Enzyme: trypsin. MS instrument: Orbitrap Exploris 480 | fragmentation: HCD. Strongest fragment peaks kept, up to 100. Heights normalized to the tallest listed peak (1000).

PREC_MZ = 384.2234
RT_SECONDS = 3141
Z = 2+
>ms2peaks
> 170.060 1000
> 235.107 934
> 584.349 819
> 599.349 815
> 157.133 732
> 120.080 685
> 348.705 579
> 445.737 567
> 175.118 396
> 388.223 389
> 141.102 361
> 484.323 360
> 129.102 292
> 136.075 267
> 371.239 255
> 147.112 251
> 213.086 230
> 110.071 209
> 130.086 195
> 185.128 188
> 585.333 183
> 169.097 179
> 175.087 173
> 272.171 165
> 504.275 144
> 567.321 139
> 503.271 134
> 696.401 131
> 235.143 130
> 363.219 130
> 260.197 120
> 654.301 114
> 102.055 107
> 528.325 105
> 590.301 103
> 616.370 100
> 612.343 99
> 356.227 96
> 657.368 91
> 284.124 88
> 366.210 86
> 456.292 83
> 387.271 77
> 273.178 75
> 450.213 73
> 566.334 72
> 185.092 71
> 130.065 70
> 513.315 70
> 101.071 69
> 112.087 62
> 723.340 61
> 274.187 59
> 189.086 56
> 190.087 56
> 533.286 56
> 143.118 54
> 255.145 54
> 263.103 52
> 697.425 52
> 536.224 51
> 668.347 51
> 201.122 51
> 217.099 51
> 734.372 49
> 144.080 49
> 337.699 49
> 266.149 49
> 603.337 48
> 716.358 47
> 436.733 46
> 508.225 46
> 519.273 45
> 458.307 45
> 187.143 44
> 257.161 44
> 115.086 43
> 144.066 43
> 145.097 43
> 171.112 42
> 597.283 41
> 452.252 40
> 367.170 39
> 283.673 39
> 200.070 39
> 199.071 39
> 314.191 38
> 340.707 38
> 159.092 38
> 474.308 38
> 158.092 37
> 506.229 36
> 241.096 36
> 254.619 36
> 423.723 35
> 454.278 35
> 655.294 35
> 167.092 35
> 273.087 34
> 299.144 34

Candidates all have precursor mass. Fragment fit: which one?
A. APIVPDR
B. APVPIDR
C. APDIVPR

C (APDIVPR).

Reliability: near certain
Fragment assignments: 112.087 [Imm-R-NH3] | 141.102 [a2] | 158.092 [y1-NH3] | 169.097 [b2] | 175.118 [y1] | 255.145 [y2-NH3] | 272.171 [y2] | 284.124 [b3] | 348.705 [y6++] | 371.239 [y3] | 484.323 [y4] | 599.349 [y5] | 696.401 [y6]